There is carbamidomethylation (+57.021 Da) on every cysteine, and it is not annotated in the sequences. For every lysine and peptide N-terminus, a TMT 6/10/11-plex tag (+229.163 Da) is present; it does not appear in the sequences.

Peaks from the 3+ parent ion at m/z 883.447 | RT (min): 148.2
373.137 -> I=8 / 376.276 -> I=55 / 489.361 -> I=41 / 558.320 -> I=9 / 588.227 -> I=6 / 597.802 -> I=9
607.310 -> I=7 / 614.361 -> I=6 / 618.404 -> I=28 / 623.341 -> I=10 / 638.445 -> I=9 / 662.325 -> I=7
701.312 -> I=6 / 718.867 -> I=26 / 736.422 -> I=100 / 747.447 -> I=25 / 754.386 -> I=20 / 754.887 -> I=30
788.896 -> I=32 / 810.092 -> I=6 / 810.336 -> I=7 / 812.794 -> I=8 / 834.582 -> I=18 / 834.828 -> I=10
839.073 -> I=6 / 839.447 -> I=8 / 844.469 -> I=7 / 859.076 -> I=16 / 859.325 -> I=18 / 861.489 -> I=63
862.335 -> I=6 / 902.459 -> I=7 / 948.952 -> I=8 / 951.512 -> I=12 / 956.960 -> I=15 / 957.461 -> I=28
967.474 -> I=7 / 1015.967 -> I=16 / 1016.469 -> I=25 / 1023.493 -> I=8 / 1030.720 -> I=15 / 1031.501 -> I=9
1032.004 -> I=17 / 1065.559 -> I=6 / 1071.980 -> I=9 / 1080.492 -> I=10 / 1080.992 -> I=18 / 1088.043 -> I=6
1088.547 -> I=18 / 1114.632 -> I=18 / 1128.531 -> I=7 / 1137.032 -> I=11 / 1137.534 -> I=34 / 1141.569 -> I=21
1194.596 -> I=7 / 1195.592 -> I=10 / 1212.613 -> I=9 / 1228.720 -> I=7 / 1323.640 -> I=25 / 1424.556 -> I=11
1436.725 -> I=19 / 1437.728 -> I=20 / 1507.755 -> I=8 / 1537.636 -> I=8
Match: S[+79.9663]ILISQNEEIAS[+79.9663]LNEELK
Est. probability: 0.99
Modified residues: phosphorylation on S1 and phosphorylation on S12 | Molecular formula: C103[13C]8H190N24[15N]2O43P2 | Calculated monoisotopic mass: 2647.3164 Da | Share of listed intensity explained: 56% | Cleavages seen: 13 of 17 | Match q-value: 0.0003 | Source protein: Uncharacterized protein (PF3D7_1227700, Q8I5E1) | Protein's organism: Plasmodium falciparum | Observed mass: 2647.319 Da | Order not fixed by the main ion series: S1-L3, S5-Q6, S12-L13
Peak identities:
y1	376.28
y2	489.36
y3	618.40
y4	747.45
y5	861.49
y7	1141.57
y8	1212.61
y14++	956.96
b3	623.34
b4	736.42
b6	951.51
b7	1065.56
b8	1194.60
b9	1323.64
b10	1436.73
b11	1507.76
y5-NH3	844.47
y8-H3PO4	1114.63
y8-NH3	1195.59
y8-H2O++	597.80
y9-H3PO4++	614.36
y10-H2O++	718.87
b4-H3PO4	638.45
int NEE	373.14
y14++ M+1	957.46
b10 M+1	1437.73

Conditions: The material is from Plasmodium falciparum 3D7. Experimental condition: strain: 3D7 DiCre PP7-HA:loxP; material: schizonts (saponin-lysed parasite pellet); medium: RPMI 1640 with Albumax II in human erythrocytes; extract: SMOAC phosphopeptide enrichment, basic reversed-phase fractionation; tmt channels: vehicle (DMSO) vs rapamycin-induced PP7 disruption, 5 each; fraction: fraction 4. The protein sample was treated with trypsin for digestion. Instrument: Orbitrap Eclipse (fragmentation by CID).